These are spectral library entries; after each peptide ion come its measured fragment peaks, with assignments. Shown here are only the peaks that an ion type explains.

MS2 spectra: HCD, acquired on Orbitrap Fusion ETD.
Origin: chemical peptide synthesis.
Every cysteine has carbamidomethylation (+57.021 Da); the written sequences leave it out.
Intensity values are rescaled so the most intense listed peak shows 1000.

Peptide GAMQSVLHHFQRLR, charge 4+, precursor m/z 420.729
(101.071 : 369) [a2]
(104.053 : 471) [imm M]
(110.072 : 150) [imm H]
(120.081 : 59) [imm F]
(129.066 : 173) [b2]
(159.113 : 85) [internal-SV-CO]
(175.119 : 76) [y1]
(187.108 : 104) [internal-SV]
(260.106 : 123) [b3]
(331.855 : 106) [y7^3]
(360.218 : 76) [y5^2]
(369.550 : 112) [y8^3]
(428.749 : 411) [y6^2]
(431.583 : 156) [y10^3]
(488.764 : 65) [y7-NH3^2]
(497.279 : 510) [y7^2]
(545.311 : 56) [y8-NH3^2]
(553.820 : 498) [y8^2]
(603.354 : 243) [y9^2]
(638.358 : 133) [y10-NH3^2]
(646.870 : 1000) [y10^2]
(701.896 : 68) [y11-H2O^2]
(710.899 : 268) [y11^2]
P(correct): 99%

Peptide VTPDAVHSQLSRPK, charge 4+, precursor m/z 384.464
(110.071 : 858) [imm H]
(129.102 : 435) [y1-H2O]
(147.113 : 187) [y1]
(173.129 : 938) [a2]
(185.092 : 175) [internal-PD-CO]
(187.071 : 140) [internal-DA]
(201.123 : 532) [b2]
(213.087 : 225) [internal-PD]
(244.166 : 198) [y2]
(284.124 : 266) [internal-PDA]
(408.239 : 136) [y7^2]
(423.199 : 156) [internal-DAVH]
(445.577 : 604) [y12^3]
(467.765 : 405) [y8-H2O^2]
(476.769 : 750) [y8^2]
(487.299 : 498) [y4]
(526.306 : 147) [y9^2]
(561.823 : 393) [y10^2]
(600.384 : 610) [y5]
(610.325 : 217) [y11-H2O^2]
(610.831 : 265) [y11-H2O^2 M+1]
(619.336 : 1000) [y11^2]
(711.416 : 158) [y6-NH3]
(728.441 : 318) [y6]
(815.473 : 771) [y7]
(952.530 : 275) [y8]
P(correct): 99%

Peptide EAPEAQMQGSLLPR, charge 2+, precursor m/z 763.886
(173.092 : 63) [a2]
(175.119 : 53) [y1]
(183.077 : 34) [b2-H2O]
(199.108 : 114) [internal-PE-CO]
(201.087 : 46) [b2]
(227.103 : 340) [internal-PE]
(272.172 : 451) [y2]
(280.129 : 52) [b3-H2O]
(298.140 : 263) [b3]
(385.256 : 144) [y3]
(409.172 : 90) [b4-H2O]
(426.198 : 215) [internal-PEAQ]
(480.208 : 48) [b5-H2O]
(498.220 : 42) [b5]
(498.339 : 47) [y4]
(557.237 : 62) [internal-PEAQM]
(585.373 : 53) [y5]
(608.266 : 44) [b6-H2O]
(642.394 : 347) [y6]
(654.840 : 75) [y12-H2O^2]
(655.334 : 139) [y12-NH3^2]
(663.845 : 1000) [y12^2]
(685.295 : 58) [internal-PEAQMQ]
(699.369 : 46) [y13^2]
(739.303 : 44) [b7-H2O]
(753.419 : 33) [y7-NH3]
(754.887 : 45) [parent-H2O^2]
(770.452 : 357) [y7]
(901.493 : 431) [y8]
(1012.532 : 52) [y9-NH3]
(1029.552 : 318) [y9]
(1100.589 : 325) [y10]
(1229.627 : 91) [y11]
(1326.682 : 96) [y12]
P(correct): 99%

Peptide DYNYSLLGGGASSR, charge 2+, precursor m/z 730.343
(136.076 : 62) [imm Y]
(175.118 : 45) [y1]
(250.118 : 56) [internal-YN-CO]
(251.102 : 323) [a2]
(278.113 : 56) [internal-YN]
(279.098 : 162) [b2]
(393.140 : 291) [b3]
(477.241 : 45) [y5]
(534.263 : 159) [y6]
(556.202 : 50) [b4]
(591.283 : 1000) [y7]
(625.225 : 45) [b5-H2O]
(643.236 : 94) [b5]
(704.368 : 692) [y8]
(721.834 : 105) [parent-NH3^2]
(738.315 : 98) [b6-H2O]
(817.450 : 292) [y9]
(818.467 : 37) [y9 M+1]
(904.482 : 570) [y10]
(1067.556 : 224) [y11]
(1181.594 : 126) [y12]
P(correct): 99%

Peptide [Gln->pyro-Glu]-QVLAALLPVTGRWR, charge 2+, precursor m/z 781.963
(175.119 : 149) [y1]
(324.192 : 198) [b3]
(361.198 : 72) [y2]
(395.229 : 483) [b4]
(436.249 : 228) [y7^2]
(466.266 : 1000) [b5]
(492.790 : 112) [y8^2]
(549.333 : 69) [y9^2]
(579.351 : 429) [b6]
(584.855 : 64) [y10^2]
(620.376 : 66) [y11^2]
(658.346 : 42) [y5-NH3]
(676.913 : 57) [y12^2]
(692.435 : 55) [b7]
(772.953 : 182) [parent-H2O^2]
(854.464 : 586) [y7-NH3]
(871.490 : 614) [y7]
(967.548 : 154) [y8-NH3]
(984.569 : 126) [y8]
(1080.637 : 75) [y9-NH3]
(1097.662 : 65) [y9]
(1151.664 : 44) [y10-NH3]
(1168.697 : 40) [y10]
(1202.718 : 49) [b12]
(1388.818 : 57) [b13]
P(correct): 99%

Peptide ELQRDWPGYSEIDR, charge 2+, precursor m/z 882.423
(175.119 : 514) [y1]
(215.139 : 34) [a2]
(273.120 : 56) [y2-NH3]
(290.147 : 36) [y2]
(353.181 : 32) [b3-H2O]
(386.204 : 27) [y3-NH3]
(403.229 : 117) [y3]
(527.294 : 38) [b4]
(619.307 : 35) [y5]
(642.321 : 417) [b5]
(697.328 : 27) [y11^2]
(752.851 : 27) [y12-NH3^2]
(811.377 : 30) [b6-NH3]
(817.899 : 199) [y13^2]
(828.404 : 99) [b6]
(839.390 : 52) [y7]
(873.416 : 793) [parent-H2O^2]
(873.917 : 1000) [parent-NH3^2]
(919.422 : 28) [y8-NH3]
(936.443 : 290) [y8]
(1122.523 : 278) [y9]
(1145.541 : 34) [b9]
(1219.538 : 17) [y10-H2O]
(1237.550 : 53) [y10]
(1361.623 : 86) [b11]
(1362.606 : 62) [b11 M+1]
(1589.729 : 151) [b13]
P(correct): 99%